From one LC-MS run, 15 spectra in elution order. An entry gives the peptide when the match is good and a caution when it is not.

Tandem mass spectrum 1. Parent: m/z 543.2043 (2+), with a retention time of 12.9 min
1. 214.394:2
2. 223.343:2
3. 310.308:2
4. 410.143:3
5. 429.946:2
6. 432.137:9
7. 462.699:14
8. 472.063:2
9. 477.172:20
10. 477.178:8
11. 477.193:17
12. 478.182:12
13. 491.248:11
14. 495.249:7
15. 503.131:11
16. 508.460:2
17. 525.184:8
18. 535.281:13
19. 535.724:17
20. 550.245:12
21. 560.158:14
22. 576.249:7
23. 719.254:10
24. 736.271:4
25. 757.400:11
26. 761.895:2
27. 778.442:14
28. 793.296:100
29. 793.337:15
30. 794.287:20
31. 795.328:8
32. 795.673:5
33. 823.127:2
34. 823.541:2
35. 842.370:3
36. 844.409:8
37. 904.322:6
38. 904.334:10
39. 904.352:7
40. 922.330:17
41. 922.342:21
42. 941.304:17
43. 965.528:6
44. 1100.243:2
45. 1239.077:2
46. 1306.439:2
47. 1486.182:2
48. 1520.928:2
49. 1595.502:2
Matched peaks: {"y_3": 477.172, "y_4": 576.249, "y_5": 736.271, "y_6": 793.296, "y_7": 922.342, "y_5-NH3": 719.254, "y_7-H2O": 904.322, "internal-GC[Carbamidomethyl]VY[Phospho]": 560.158}
Sequence: YEGC[Carbamidomethyl]VY[Phospho]SK (very strong, 99%)
Intensity explained: 37%
Protein: Zinc finger protein castor homolog 1 (CASZ1, Q86V15)
Protein positions: 656-663
Taxon: Homo sapiens

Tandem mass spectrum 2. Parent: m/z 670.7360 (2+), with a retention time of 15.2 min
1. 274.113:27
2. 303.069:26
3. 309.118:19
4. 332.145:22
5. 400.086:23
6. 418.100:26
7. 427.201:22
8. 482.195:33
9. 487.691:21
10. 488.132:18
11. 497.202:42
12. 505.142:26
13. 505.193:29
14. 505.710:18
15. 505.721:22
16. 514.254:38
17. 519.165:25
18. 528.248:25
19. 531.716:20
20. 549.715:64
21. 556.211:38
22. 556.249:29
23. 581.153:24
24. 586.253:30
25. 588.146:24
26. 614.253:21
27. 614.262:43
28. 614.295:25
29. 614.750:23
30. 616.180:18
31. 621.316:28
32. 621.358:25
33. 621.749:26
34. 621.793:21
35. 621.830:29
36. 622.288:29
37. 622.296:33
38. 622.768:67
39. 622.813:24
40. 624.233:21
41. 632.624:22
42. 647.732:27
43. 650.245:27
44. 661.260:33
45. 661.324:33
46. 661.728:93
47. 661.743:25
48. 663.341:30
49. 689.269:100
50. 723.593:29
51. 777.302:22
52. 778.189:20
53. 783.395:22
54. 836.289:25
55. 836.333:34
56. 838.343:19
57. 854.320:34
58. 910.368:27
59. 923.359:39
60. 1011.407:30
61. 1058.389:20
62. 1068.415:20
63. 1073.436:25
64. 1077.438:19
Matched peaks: {"y_7": 836.333, "b_3": 505.142, "y_6-H2O": 689.269, "b_4-H2O": 616.180, "parent-H3PO4²⁺": 621.749, "parent-H2O²⁺": 661.728}
Sequence: NFY[Phospho]ESDDDQK (weak, 50%); else NFYES[Phospho]DDDQK (very weak, 10%)
Positional isomers that this scan does not fully resolve.

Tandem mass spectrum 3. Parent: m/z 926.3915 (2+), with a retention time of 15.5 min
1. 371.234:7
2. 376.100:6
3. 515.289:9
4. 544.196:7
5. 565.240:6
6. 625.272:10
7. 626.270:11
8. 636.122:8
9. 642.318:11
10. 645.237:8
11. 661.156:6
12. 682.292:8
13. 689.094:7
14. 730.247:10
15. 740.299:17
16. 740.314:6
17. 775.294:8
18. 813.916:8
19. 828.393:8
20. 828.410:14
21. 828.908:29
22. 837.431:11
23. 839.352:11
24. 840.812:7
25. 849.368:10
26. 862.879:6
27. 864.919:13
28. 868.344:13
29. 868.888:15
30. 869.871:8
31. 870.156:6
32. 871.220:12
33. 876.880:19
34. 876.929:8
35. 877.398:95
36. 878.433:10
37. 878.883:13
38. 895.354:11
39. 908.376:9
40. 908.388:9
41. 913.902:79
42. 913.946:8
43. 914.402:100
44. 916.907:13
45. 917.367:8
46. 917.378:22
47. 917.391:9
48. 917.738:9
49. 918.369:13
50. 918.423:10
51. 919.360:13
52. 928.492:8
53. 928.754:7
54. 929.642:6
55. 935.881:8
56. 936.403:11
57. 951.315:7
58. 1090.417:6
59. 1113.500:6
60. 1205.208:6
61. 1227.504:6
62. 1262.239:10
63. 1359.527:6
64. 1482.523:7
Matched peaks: {"y_3": 371.234, "y_5": 625.272, "y_6": 740.299, "y_7": 868.344, "y_14²⁺": 839.352, "b_5": 515.289, "b_6": 682.292, "b_11": 1227.504, "y_6-H3PO4": 642.318, "parent-H3PO4²⁺": 877.398, "parent-H2O²⁺": 917.378}
Sequence: SSARLS[Phospho]QSSQDSS[Phospho]PVR (weak, 55%); else SSARLS[Phospho]QSSQDS[Phospho]SPVR (very weak, 10%); else SSARLSQS[Phospho]SQDSS[Phospho]PVR (very weak, 5%); else S[Phospho]SARLSQSSQDSS[Phospho]PVR (very weak, 5%)
Positional isomers that this scan does not fully resolve.

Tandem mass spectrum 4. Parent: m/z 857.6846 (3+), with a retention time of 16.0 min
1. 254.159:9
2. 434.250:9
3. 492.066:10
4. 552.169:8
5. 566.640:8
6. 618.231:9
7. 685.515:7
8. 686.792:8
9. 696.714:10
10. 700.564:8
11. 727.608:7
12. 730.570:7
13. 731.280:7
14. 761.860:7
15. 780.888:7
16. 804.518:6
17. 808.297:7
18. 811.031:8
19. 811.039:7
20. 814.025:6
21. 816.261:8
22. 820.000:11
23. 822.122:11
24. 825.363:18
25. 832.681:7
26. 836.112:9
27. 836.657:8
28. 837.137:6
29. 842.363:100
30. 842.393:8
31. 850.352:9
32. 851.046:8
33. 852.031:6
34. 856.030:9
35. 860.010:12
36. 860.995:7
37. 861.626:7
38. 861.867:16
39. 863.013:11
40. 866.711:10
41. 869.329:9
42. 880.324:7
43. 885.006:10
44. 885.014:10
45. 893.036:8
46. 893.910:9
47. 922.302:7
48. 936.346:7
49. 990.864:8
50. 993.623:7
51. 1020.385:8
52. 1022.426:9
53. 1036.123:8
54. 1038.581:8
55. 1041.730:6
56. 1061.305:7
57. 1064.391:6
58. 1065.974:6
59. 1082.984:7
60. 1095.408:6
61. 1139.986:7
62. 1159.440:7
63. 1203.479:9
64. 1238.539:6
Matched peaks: {"y_19²⁺": 1159.440, "b_2": 254.159, "b_17²⁺": 1064.391, "b_4-H3PO4": 434.250, "b_10-H2O²⁺": 618.231, "b_14-NH3²⁺": 869.329, "b_16-H2O²⁺": 990.864}
Sequence: RPPT[Phospho]PEAQS[Phospho]EEERSDEEPEAK (very weak, 25%); else RPPT[Phospho]PEAQSEEERS[Phospho]DEEPEAK (very weak, 20%); else RPPTPEAQS[Phospho]EEERS[Phospho]DEEPEAK (very weak, 10%)
Positional isomers that this scan does not fully resolve.

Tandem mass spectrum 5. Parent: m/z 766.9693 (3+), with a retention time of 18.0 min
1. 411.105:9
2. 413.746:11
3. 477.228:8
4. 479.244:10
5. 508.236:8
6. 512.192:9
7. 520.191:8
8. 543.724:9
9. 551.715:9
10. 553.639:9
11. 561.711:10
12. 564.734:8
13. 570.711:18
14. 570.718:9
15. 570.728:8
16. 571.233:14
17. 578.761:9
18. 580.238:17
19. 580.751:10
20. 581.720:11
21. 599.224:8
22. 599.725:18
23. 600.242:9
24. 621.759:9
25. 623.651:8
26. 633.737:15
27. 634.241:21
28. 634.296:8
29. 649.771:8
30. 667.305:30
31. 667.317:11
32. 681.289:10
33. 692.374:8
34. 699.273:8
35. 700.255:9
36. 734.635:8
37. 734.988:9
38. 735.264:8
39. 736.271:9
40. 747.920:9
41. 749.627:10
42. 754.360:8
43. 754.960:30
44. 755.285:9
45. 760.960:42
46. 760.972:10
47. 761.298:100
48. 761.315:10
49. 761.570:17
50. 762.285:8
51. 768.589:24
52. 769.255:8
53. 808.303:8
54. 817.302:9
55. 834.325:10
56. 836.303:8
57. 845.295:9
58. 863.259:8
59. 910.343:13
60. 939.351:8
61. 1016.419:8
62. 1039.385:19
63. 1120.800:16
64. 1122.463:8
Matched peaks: {"y_5": 479.244, "y_7": 667.305, "y_8": 910.343, "y_9": 1039.385, "y_9²⁺": 520.191, "y_10²⁺": 570.718, "y_11²⁺": 599.224, "y_13²⁺": 700.255, "b_11²⁺": 580.238, "b_15²⁺": 845.295, "b_17²⁺": 939.351, "y_10-H2O²⁺": 561.711, "y_12-H2O²⁺": 633.737, "y_12-NH3²⁺": 634.241, "b_11-H2O²⁺": 571.233, "b_12-H2O²⁺": 621.759, "b_15-H2O²⁺": 836.303, "parent-H2O³⁺": 760.960, "parent-NH3³⁺": 761.298}
Sequence: VSTHSQEMDSGTEY[Phospho]GMGSSTK (strong, 90%)
Intensity explained: 43%
Protein: TRAF2 and NCK-interacting protein kinase (TNIK, Q9UKE5)
Protein positions: 950-970
Taxon: Homo sapiens

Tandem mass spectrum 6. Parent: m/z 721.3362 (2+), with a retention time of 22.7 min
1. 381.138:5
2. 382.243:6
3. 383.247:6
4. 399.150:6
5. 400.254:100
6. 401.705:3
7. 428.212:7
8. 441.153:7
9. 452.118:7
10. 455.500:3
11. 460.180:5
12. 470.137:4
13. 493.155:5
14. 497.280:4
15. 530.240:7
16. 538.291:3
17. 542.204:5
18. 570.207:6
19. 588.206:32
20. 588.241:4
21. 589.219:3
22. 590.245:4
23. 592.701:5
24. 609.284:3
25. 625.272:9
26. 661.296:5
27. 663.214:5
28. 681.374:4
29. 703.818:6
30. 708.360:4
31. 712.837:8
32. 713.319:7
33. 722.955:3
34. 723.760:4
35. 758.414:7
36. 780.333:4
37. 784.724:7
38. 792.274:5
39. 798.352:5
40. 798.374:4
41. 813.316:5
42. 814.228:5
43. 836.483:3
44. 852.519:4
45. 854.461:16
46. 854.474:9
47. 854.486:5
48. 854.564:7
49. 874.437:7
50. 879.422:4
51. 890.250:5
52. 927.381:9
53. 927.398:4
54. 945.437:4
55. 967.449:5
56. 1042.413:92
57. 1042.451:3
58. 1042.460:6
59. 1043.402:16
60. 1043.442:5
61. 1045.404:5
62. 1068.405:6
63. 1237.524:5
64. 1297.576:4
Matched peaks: {"y_4": 400.254, "y_8": 854.461, "b_4": 588.206, "b_7": 927.381, "b_8": 1042.413, "y_4-H2O": 382.243, "b_3-H2O": 441.153, "b_6-H2O": 780.333, "internal-EDPG": 399.150, "internal-PLEDPG": 609.284}
Sequence: KSY[Phospho]EPLEDPGVK (strong, 90%)
Intensity explained: 49%
Protein: Transaldolase (TALDO1, P37837)
Protein positions: 204-215
Taxon: Homo sapiens

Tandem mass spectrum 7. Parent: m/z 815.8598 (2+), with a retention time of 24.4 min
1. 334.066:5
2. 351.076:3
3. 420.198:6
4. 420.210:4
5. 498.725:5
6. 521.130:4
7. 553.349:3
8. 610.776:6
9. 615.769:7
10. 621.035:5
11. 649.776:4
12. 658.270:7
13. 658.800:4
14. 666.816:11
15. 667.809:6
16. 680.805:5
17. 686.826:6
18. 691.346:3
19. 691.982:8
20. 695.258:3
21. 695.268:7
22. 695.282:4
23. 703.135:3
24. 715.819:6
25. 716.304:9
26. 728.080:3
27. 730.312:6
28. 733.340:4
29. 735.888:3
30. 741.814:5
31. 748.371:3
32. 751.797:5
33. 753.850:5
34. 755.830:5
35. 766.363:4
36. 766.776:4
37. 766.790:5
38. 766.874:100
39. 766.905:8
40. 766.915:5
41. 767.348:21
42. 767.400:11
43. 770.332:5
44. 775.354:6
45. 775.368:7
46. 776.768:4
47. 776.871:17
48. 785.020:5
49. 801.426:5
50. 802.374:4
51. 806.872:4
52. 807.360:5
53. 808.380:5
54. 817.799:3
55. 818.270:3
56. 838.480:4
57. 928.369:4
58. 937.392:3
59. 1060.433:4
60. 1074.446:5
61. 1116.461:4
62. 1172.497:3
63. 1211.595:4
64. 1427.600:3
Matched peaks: {"y_4": 420.210, "y_6": 695.268, "y_8": 937.392, "b_11²⁺": 649.776, "b_12": 1427.600, "y_12-H3PO4²⁺": 666.816, "b_8-H3PO4": 838.480, "parent-H3PO4²⁺": 766.874}
Sequence: TVLGS[Phospho]RELC[Carbamidomethyl]DSEGK (moderate, 80%); else T[Phospho]VLGSRELC[Carbamidomethyl]DSEGK (very weak, 10%)
Positional isomers that this scan does not fully resolve.
Protein: Ataxin-1-like (ATXN1L, P0C7T5)
Protein positions: 611-624
Taxon: Homo sapiens

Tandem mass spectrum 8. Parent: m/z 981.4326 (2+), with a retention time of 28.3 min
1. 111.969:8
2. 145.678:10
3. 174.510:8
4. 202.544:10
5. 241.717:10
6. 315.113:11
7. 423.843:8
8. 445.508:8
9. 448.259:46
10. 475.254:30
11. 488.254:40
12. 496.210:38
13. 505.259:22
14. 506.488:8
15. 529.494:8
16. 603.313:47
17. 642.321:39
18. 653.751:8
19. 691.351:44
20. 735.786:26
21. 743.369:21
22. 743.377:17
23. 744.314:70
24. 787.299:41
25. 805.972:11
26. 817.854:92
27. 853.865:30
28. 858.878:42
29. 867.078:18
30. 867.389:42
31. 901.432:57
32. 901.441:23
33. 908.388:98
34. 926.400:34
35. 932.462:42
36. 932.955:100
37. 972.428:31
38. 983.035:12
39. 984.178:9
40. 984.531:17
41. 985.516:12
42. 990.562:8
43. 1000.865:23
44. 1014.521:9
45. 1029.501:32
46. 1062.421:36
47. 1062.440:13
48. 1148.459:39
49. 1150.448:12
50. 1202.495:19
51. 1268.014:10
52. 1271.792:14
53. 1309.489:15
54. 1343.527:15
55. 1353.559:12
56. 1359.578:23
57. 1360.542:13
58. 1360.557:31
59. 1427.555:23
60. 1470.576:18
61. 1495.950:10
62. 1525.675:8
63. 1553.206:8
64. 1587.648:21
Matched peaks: {"y_4": 505.259, "y_5": 642.321, "y_6": 743.369, "y_8": 901.441, "y_9": 1029.501, "y_11": 1359.578, "y_12²⁺": 744.314, "y_13²⁺": 817.854, "y_14²⁺": 867.389, "b_4": 475.254, "b_5": 603.313, "b_9": 1148.459, "b_15²⁺": 908.388, "y_12-NH3": 1470.576, "y_12-NH3²⁺": 735.786, "y_14-NH3²⁺": 858.878, "b_10-NH3": 1202.495, "parent-H3PO4²⁺": 932.462, "parent-H2O²⁺": 972.428}
Sequence: LDVFQSY[Phospho]QSATHEQTK (very strong, 99%)
Intensity explained: 46%
Protein: Golgin subfamily A member 4 (GOLGA4, Q13439)
Protein positions: 800-815
Taxon: Homo sapiens

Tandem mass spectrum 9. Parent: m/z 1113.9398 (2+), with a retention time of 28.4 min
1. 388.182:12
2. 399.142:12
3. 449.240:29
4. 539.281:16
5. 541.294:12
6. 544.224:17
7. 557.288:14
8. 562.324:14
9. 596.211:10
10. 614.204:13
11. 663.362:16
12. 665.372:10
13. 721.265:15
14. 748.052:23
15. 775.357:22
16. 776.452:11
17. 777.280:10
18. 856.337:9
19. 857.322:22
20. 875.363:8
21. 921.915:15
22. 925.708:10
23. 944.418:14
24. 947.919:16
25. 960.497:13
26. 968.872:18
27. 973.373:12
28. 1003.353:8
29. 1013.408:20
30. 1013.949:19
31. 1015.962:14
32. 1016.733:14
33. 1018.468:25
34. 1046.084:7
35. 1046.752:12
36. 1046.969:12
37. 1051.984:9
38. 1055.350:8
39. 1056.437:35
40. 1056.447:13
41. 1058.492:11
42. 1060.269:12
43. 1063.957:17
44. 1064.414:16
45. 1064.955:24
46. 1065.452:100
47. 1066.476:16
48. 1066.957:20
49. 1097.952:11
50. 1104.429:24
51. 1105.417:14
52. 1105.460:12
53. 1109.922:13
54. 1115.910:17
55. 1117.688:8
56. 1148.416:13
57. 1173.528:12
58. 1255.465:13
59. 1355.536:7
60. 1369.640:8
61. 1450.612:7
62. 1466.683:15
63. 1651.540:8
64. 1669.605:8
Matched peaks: {"y_4": 449.240, "y_5": 562.324, "y_6": 663.362, "y_7": 776.452, "y_9": 1058.492, "b_9": 1055.350, "y_9-H3PO4": 960.497, "y_12-NH3": 1369.640, "b_6-H3PO4": 614.204, "b_8-H3PO4": 856.337, "parent-H3PO4²⁺": 1064.955, "parent-NH3²⁺": 1105.417}
Sequence: NS[Phospho]ADDEELTNDS[Phospho]LTLSQSK (weak, 45%); else NSADDEELT[Phospho]NDS[Phospho]LTLSQSK (weak, 40%)
Positional isomers that this scan does not fully resolve.
Protein: PHD finger protein 14 (PHF14, O94880)
Protein positions: 279-297
Taxon: Homo sapiens

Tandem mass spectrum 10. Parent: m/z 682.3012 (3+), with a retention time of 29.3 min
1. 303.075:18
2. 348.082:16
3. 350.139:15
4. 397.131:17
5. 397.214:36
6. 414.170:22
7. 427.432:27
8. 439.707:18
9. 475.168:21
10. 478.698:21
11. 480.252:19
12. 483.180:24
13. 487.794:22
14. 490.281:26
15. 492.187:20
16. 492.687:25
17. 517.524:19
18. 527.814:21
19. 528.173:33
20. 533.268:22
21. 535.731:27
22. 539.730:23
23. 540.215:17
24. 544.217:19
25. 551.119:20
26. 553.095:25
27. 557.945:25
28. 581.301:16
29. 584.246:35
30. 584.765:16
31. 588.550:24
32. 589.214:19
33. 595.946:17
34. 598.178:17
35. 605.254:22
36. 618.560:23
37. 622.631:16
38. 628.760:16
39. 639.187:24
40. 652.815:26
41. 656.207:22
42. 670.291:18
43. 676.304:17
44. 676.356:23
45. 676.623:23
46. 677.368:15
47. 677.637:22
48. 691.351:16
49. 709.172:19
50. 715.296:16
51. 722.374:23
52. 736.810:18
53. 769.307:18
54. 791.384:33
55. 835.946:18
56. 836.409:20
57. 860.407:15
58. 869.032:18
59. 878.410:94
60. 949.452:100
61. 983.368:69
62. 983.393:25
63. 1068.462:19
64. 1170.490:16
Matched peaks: {"y_4": 490.281, "y_6": 676.356, "y_7": 791.384, "y_8": 878.410, "y_8²⁺": 439.707, "y_9": 949.452, "b_4": 589.214, "b_7": 983.368, "b_7²⁺": 492.187, "b_9²⁺": 584.246, "y_8-H2O": 860.407, "b_7-H2O²⁺": 483.180, "b_8-H2O²⁺": 539.730, "b_8-NH3²⁺": 540.215, "b_13-H2O²⁺": 769.307, "parent-H2O³⁺": 676.304, "parent-NH3³⁺": 676.623, "b_7²⁺ iso1": 492.687}
Sequence: Y[Phospho]MLTHQELASDGEIETK (moderate, 70%); else YMLT[Phospho]HQELASDGEIETK (very weak, 20%)
Positional isomers that this scan does not fully resolve.
Protein: Kinesin-like protein KIF23 (KIF23, Q02241)
Protein positions: 858-874
Taxon: Homo sapiens

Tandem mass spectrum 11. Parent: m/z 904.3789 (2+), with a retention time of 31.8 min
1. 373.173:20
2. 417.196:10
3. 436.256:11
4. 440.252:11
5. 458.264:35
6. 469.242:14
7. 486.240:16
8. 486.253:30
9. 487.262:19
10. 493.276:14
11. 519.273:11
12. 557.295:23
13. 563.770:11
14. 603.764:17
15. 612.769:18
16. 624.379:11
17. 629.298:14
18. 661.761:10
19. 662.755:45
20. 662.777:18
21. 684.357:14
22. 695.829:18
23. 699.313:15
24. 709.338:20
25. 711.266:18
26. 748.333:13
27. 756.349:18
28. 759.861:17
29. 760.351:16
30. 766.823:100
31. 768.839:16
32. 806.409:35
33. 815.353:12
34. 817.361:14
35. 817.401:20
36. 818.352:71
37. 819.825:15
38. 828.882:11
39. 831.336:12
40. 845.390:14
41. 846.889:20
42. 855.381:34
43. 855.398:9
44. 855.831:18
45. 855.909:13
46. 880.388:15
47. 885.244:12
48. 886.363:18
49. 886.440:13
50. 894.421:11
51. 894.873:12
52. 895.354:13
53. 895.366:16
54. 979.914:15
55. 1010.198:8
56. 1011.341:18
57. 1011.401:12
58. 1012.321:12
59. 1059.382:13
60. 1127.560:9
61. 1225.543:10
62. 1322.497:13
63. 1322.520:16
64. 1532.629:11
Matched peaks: {"y_11": 1322.497, "y_11²⁺": 661.761, "y_13": 1532.629, "y_13²⁺": 766.823, "y_14²⁺": 817.361, "b_4": 373.173, "b_5": 486.253, "b_7": 684.357, "y_11-H3PO4²⁺": 612.769, "a_5": 458.264, "parent-H3PO4²⁺": 855.398, "parent-H2O²⁺": 895.366}
Sequence: SSTPLPTIS[Phospho]S[Phospho]SAENTR (very weak, 25%); else SSTPLPTIS[Phospho]SS[Phospho]AENTR (very weak, 20%); else SSTPLPTIS[Phospho]SSAENT[Phospho]R (very weak, 15%); else SSTPLPTISS[Phospho]S[Phospho]AENTR (very weak, 5%)
Positional isomers that this scan does not fully resolve.

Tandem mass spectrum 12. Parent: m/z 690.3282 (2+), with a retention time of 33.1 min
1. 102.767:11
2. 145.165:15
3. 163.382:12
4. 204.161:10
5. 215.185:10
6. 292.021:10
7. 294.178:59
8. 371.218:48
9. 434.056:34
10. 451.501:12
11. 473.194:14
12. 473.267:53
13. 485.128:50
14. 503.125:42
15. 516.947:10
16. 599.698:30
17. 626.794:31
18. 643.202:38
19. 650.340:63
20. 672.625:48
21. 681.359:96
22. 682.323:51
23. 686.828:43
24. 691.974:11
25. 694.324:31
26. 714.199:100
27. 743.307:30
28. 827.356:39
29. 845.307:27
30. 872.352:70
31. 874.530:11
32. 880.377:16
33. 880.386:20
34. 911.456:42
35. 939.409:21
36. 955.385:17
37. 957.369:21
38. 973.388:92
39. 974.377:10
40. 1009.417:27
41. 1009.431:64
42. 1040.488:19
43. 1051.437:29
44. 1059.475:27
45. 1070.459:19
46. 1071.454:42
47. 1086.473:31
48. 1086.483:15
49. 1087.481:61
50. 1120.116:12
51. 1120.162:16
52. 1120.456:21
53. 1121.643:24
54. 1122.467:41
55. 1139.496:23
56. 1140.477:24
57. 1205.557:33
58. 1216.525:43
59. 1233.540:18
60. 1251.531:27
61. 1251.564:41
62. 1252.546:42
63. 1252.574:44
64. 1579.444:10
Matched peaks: {"y_2": 294.178, "y_6": 880.386, "y_7": 1009.431, "y_9": 1251.564, "b_5": 743.307, "b_6": 872.352, "b_7": 973.388, "b_8": 1086.473, "b_9": 1233.540, "y_8-H2O": 1120.456, "b_7-H2O": 955.385, "b_9-NH3": 1216.525, "a_9": 1205.557, "y_9 iso1": 1252.574}
Sequence: KLEEY[Phospho]ETLFK (very strong, 99%)
Intensity explained: 28%
Protein: Disabled homolog 2-interacting protein (DAB2IP, Q5VWQ8)
Protein positions: 1055-1064
Taxon: Homo sapiens

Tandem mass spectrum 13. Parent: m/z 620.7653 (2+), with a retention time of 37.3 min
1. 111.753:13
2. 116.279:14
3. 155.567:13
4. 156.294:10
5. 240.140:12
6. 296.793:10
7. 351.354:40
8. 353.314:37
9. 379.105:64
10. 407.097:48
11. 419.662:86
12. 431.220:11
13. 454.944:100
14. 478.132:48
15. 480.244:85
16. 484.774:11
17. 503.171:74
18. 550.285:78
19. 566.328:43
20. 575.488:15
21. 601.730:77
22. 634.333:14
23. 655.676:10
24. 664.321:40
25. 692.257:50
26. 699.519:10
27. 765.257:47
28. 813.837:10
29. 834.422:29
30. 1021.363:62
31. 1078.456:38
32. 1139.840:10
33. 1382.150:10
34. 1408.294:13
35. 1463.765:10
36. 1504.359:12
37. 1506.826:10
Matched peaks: {"y_4": 550.285, "y_5": 664.321, "y_7": 834.422, "b_2": 407.097, "b_3": 478.132, "a_2": 379.105}
Sequence: YY[Phospho]AVNFPMR (moderate, 80%); else Y[Phospho]YAVNFPMR (very weak, 20%)
Positional isomers that this scan does not fully resolve.
Protein: Histone deacetylase 2 (HDAC2, Q92769)
Protein positions: 222-230
Taxon: Homo sapiens

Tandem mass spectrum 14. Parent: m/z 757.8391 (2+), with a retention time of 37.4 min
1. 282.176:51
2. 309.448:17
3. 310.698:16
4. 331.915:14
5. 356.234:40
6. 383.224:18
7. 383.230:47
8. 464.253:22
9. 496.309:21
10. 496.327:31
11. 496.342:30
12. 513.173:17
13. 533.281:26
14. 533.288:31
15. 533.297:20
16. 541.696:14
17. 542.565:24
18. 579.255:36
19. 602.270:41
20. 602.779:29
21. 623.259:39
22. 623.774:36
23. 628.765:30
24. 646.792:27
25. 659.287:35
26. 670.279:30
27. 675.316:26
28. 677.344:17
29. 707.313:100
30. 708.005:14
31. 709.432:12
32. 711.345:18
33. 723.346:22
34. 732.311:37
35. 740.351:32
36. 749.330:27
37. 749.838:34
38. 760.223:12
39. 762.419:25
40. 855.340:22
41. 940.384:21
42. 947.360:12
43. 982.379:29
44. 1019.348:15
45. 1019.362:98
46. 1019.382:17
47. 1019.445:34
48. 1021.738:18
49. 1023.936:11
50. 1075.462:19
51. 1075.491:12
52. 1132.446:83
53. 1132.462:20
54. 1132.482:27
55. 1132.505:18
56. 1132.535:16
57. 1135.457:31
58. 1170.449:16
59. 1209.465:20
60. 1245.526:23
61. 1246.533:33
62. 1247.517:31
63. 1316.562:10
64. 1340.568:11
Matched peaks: {"y_7": 1019.362, "y_8": 1132.446, "y_9": 1245.526, "y_9²⁺": 623.259, "y_10": 1316.562, "y_11²⁺": 707.313, "b_4": 383.230, "b_5": 496.309, "b_9": 1170.449, "b_11": 1340.568, "b_10-H2O": 1209.465, "parent-NH3²⁺": 749.330, "parent-NH3²⁺ iso1": 749.838, "y_9 iso1": 1246.533}
Sequence: TPAILY[Phospho]TY[Phospho]SGLR (strong, 85%)
Intensity explained: 32%
Protein: Cleavage and polyadenylation specificity factor subunit 7 (CPSF7, Q8N684)
Protein positions: 67-78
Taxon: Homo sapiens

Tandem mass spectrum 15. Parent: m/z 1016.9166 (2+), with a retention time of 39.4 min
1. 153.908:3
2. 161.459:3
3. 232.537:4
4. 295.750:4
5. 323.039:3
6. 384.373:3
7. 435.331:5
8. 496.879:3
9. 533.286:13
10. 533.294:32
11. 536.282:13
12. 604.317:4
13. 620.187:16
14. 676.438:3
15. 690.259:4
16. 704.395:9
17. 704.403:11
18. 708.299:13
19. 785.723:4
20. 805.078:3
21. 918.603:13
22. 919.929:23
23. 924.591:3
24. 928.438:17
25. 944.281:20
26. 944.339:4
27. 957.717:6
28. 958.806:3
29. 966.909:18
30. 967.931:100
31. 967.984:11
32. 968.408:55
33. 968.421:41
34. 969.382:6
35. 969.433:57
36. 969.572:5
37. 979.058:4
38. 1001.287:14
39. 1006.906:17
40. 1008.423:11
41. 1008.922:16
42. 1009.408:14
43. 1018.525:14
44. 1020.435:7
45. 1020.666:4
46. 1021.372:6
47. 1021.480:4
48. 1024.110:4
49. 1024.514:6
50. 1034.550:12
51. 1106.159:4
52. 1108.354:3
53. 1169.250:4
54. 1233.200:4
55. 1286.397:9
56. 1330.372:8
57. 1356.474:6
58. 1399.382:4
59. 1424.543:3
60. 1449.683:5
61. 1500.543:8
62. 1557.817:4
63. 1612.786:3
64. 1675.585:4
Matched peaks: {"y_4": 533.286, "y_5": 604.317, "b_5": 620.187, "b_8": 1001.287, "b_13": 1500.543, "parent-H3PO4²⁺": 967.931}
Sequence: HS[Phospho]NSNS[Phospho]VDDTIVALNMR (weak, 50%); else HS[Phospho]NSNSVDDT[Phospho]IVALNMR (very weak, 20%); else HSNS[Phospho]NS[Phospho]VDDTIVALNMR (very weak, 10%)
Positional isomers that this scan does not fully resolve.

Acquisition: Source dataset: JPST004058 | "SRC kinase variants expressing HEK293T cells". The sample was prepared from Homo sapiens. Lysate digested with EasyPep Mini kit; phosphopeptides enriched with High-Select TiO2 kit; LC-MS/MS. Experimental condition: strain: HEK293T; material: cell lysate; extract: TiO2 phosphopeptide enrichment. Protein digestion was performed with trypsin.